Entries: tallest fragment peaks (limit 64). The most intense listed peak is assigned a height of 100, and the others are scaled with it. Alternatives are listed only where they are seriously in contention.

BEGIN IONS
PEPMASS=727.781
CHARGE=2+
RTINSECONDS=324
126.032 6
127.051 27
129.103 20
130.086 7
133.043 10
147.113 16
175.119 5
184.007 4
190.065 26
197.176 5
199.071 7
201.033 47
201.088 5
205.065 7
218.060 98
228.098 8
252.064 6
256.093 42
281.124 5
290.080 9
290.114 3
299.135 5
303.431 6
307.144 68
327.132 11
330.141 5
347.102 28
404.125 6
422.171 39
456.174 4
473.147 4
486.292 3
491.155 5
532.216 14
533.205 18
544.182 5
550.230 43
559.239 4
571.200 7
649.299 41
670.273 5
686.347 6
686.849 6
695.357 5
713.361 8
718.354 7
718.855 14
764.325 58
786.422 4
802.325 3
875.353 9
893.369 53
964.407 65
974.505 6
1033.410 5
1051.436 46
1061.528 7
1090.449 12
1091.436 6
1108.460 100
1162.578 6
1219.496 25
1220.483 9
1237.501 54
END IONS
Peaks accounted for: 129.103 y1-H2O+, 130.086 y1-NH3+, 133.043 imm(C(cam)), 147.113 y1+, 190.065 a2+, 201.088 int(AE), 218.060 b2+, 290.080 int(C(cam)E), 290.114 y2-NH3+, 307.144 y2+, 347.102 b3+, 404.125 b4+, 422.171 y3+, 473.147 b5-H2O+, 491.155 b5+, 532.216 y4-H2O+, 533.205 y4-NH3+, 544.182 b6-H2O+, 550.230 y4+, 649.299 y5+, 764.325 y6+, 875.353 y7-H2O+, 893.369 y7+, 964.407 y8+, 1051.436 y9+, 1090.449 y10-H2O+, 1091.436 y10-NH3+, 1108.460 y10+, 1219.496 y11-H2O+, 1220.483 y11-NH3+, 1237.501 y11+
Peptide: GC(cam)EGSAEDVQDC(cam)K (almost certain)
Monoisotopic mass: 1453.5450 Da; Explained intensity: 75%; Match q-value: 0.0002; Observed mass: 1453.547 Da; Order not shown by the fragments: G1-C2

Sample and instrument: Proteins were cut into peptides with trypsin. Frag. method: HCD.